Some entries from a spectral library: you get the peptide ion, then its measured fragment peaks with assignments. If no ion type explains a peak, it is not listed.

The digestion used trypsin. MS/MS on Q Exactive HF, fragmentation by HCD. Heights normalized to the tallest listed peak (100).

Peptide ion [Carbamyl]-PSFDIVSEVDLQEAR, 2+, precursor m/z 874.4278
141.066   22 b1, 158.092   15 y1-NH3, 175.119   15 y1, 210.087   27 b2-H2O
228.098   45 b2, 246.156   20 y2, 357.156   22 b3-H2O, 375.166   13 b3
375.198   14 y3, 472.182   59 b4-H2O, 490.193   99 b4, 503.257   14 y4
603.275   30 b5, 616.341   40 y5, 731.368   29 y6, 830.436   33 y7
959.478   24 y8, 1046.511   100 y9, 1145.579   75 y10, 1258.663   20 y11
1373.691   20 y12
Chance of being right: 0.85